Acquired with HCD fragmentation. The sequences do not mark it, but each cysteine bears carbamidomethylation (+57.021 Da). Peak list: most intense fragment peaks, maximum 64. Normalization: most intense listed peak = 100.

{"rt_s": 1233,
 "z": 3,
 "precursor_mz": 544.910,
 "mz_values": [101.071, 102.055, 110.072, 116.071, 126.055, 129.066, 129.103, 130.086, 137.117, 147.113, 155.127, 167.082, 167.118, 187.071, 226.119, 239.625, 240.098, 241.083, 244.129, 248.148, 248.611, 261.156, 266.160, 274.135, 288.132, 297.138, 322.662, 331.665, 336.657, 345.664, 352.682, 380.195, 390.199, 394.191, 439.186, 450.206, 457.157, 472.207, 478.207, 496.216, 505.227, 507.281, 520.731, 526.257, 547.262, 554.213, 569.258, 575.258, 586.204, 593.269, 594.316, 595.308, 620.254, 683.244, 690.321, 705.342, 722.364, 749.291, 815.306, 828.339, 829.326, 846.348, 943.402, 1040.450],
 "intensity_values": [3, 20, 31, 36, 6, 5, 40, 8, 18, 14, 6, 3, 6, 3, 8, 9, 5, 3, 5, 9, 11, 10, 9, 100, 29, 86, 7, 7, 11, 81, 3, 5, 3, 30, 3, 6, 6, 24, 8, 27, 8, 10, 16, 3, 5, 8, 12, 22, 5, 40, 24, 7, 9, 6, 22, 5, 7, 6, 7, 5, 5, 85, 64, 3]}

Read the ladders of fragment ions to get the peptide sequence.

Precursor (3+) at m/z 544.910: neutral mass 1631.708 Da.

y series, reading in from the C-terminus, initial value water plus a proton (19.018):
y1 147.113: +128.095 = K
y2 261.156: +114.043 = N
y3 390.199: +129.043 = E
y4 505.227: +115.028 = D
y5 620.254: +115.027 = D
y6 749.291: +129.037 = E
y7 846.348: +97.057 = P
y8 943.402: +97.054 = P
y9 1040.450: +97.048 = P
The gap from the last y ion to the whole peptide (MH+) is 592.27, which corresponds to a gap, left open

b series read N-terminus first; origin at a proton (1.007):
b2 266.160: +265.153 = possibly H + K (order not shown)
b4 496.216: +230.056 = a mass that would fit D + D
b5 593.269: +97.053 = P
b6 690.321: +97.052 = P

Sequence with mass gaps: <gap 265.153><gap 230.056>PPPPEDDENK.

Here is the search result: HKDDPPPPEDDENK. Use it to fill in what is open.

265.153: HK, 265.154 by calculation
230.056: DD, 230.054 by calculation
Total: 1631.706 Da calculated, 1631.708 Da from the precursor.

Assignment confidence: 99%
Explained peaks: {"297.138": "b5++", "846.348": "y7+", "345.664": "b6++", "943.402": "y8+", "593.269": "b5+", "129.103": "y1-H2O+", "110.072": "immonium H", "394.191": "b7++", "288.132": "b5-H2O++", "496.216": "b4+", "472.207": "y8++", "575.258": "b5-H2O+", "690.321": "b6+", "102.055": "immonium E", "520.731": "y9++", "147.113": "y1+", "569.258": "y10++", "336.657": "b6-H2O++", "248.611": "b4++", "261.156": "y2+", "266.160": "b2+", "248.148": "b2-H2O+", "620.254": "y5+", "505.227": "y4+", "554.213": "PPEDD internal", "130.086": "y1-NH3+", "478.207": "b4-H2O+", "749.291": "y6+", "457.157": "PEDD internal", "240.098": "b4-NH3++", "828.339": "y7-H2O+", "244.129": "y2-NH3+", "829.326": "y7-NH3+", "586.204": "PEDDE internal", "439.186": "PPED internal", "390.199": "y3+", "1040.450": "y9+"}